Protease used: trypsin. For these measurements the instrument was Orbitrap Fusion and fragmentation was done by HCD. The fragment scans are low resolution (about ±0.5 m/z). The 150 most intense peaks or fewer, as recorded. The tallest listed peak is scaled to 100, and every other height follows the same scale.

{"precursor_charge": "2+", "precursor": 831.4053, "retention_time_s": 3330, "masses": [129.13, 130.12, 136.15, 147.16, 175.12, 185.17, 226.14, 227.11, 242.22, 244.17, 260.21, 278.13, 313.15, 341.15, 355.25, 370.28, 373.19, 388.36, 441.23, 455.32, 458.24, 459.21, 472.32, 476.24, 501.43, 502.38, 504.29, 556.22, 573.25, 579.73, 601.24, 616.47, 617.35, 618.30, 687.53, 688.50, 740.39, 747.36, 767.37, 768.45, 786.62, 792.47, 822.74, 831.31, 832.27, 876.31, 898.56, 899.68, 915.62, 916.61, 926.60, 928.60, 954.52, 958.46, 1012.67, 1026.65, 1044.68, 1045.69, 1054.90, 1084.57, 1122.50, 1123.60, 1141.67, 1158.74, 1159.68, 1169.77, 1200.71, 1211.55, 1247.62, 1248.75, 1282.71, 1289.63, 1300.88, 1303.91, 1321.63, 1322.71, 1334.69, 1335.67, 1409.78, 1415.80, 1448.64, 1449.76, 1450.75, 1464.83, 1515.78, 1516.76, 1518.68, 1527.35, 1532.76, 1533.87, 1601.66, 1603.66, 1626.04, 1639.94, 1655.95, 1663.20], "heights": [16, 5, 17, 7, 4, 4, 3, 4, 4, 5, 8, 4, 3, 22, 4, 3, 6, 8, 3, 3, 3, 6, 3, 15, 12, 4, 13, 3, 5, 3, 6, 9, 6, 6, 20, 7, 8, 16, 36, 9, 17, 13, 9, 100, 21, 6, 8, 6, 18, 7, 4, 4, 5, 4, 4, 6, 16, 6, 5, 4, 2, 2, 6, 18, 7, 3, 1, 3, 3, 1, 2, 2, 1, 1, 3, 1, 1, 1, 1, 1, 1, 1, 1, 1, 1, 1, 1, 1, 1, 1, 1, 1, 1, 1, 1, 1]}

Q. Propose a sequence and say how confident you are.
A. [-17.0265]-QDNYNEEVADLKIK
Confidence in the match: 99%

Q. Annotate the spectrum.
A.
341.15: b3
687.53: y6
915.62: y8
1158.74: y10
786.62: y7
136.15: imm Y
747.36: b6
1044.68: y9
129.13: y1-H2O
476.24: a4
504.29: b4
501.43: y4
616.47: y5
822.74: precursor-H2O 2+
898.56: y8-NH3
388.36: y3
260.21: y2
1159.68: y10 M+1
147.16: y1
916.61: y8 M+1
688.50: y6 M+1
618.30: b5
601.24: b5-NH3
876.31: b7
1026.65: y9-H2O
1045.69: y9 M+1
1141.67: y10-NH3
958.46: b8-NH3
502.38: y4 M+1
242.22: y2-H2O
227.11: b2
313.15: a3
1321.63: y11
458.24: y8 2+
370.28: y3-H2O
1322.71: y11 M+1
1515.78: b13
1516.76: b13 M+1

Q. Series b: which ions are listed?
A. b2, b3, b4, b5, b6, b7 and b13.

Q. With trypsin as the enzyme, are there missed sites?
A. 1 missed: after K12.

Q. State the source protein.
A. Activating signal cointegrator 1 complex subunit 3 (ASCC3, Q8N3C0), residues 19 to 32.